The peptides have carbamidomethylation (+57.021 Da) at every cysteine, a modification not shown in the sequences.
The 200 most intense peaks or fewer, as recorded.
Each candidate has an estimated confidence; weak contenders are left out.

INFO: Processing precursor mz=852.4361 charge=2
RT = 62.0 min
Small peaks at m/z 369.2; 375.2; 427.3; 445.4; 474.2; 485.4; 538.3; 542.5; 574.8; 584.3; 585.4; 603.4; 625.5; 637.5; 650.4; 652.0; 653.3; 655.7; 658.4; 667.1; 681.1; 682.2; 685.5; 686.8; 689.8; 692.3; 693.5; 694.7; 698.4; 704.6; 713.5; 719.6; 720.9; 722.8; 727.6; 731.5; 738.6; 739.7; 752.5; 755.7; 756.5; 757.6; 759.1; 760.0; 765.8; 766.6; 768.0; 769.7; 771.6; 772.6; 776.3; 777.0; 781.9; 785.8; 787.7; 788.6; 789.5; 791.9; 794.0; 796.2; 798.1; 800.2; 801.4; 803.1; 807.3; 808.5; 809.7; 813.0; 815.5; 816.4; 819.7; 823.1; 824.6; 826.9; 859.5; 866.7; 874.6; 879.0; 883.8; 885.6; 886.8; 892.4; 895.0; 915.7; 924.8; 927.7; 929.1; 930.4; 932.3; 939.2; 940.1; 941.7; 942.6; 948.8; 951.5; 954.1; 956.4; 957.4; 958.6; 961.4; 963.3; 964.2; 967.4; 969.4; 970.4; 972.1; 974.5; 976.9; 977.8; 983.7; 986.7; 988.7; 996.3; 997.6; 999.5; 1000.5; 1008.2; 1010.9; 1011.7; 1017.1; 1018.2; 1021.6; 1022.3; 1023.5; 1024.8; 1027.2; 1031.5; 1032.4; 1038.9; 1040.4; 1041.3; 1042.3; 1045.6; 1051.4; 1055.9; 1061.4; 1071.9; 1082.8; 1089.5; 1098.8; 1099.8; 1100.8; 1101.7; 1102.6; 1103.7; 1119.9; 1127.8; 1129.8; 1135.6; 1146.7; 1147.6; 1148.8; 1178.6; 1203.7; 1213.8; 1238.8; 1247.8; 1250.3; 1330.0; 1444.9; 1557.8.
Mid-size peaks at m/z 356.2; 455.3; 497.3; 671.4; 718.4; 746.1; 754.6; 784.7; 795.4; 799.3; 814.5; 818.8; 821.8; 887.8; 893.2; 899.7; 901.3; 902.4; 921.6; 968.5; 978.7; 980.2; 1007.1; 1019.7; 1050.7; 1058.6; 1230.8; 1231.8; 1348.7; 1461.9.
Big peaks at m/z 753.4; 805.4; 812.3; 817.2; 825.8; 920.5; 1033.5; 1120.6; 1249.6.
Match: LELVESLDSDEVDLK (99%)
Precursor error: +3.7 ppm
Share of listed intensity explained: 26%
Cleavages seen: 12 of 14
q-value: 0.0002
Assignments:
* 375.2 = y3
* 474.2 = y4
* 603.4 = y5
* 718.4 = y6
* 805.4 = y7
* 920.5 = y8
* 1033.5 = y9
* 1120.6 = y10
* 1249.6 = y11
* 625.5 = y11 2+
* 1348.7 = y12
* 1461.9 = y13
* 731.5 = y13 2+
* 356.2 = b3
* 455.3 = b4
* 584.3 = b5
* 671.4 = b6
* 1557.8 = b14
* 585.4 = y5-H2O
* 902.4 = y8-H2O
* 653.3 = b6-H2O
* 766.6 = b7-H2O
* 968.5 = b9-H2O
* 427.3 = a4
* 921.6 = y8 iso1
* 969.4 = b9-H2O iso1

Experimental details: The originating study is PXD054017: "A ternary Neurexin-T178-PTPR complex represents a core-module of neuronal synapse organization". Organisms in this study: Mus musculus and Rattus norvegicus. Protein digestion was performed with trypsin. MS2 resolution: low (0.5 m/z tolerance).